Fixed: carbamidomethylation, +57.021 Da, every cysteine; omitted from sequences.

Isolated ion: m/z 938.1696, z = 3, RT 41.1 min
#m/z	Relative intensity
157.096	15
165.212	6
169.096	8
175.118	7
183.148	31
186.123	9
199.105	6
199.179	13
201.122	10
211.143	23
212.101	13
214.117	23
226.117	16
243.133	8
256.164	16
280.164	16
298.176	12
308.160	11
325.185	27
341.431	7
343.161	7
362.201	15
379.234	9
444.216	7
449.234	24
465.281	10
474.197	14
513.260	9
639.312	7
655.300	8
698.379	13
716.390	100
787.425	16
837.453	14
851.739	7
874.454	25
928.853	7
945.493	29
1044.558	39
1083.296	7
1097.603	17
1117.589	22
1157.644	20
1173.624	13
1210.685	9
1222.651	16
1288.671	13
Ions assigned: 157.096 [b2]; 169.096 [internal-AP]; 183.148 [internal-PI-CO]; 186.123 [y2-H2O]; 201.122 [internal-IS]; 211.143 [internal-PI]; 212.101 [internal-NP]; 214.117 [internal-VN]; 226.117 [internal-APG]; 256.164 [b3]; 280.164 [internal-PIS-H2O]; 298.176 [internal-PIS]; 325.185 [internal-NPI]; 343.161 [internal-AGVD]; 362.201 [y4]; 449.234 [y5]; 513.260 [internal-PGLSSA]; 698.379 [y8-H2O]; 716.390 [y8]; 787.425 [y9]; 874.454 [y10]; 945.493 [y11]; 1044.558 [y12]; 1117.589 [b24-NH3²⁺]; 1157.644 [y13]; 1173.624 [y25²⁺]
Candidates: {"GVVNPISVSFAGVDANKIVASAPGLSSAGK": 0.90}
Precursor mass error: -9.3 ppm; Share of listed intensity explained: 73%; Bond coverage: 11 of 29; From protein: GldM (gldM, A5FIT0); Species: Flavobacterium johnsoniae; Neutral mass: 2811.487 Da

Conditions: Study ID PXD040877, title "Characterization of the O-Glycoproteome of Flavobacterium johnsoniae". Taxonomy: Flavobacterium johnsoniae UW101. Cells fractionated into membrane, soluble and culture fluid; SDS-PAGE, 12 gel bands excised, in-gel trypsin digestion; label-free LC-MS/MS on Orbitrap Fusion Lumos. Sample details: strain: UW101; material: soluble fraction; extract: SDS-PAGE gel bands, trypsin digest. Cleavage enzyme: trypsin. Run on Orbitrap Fusion Lumos.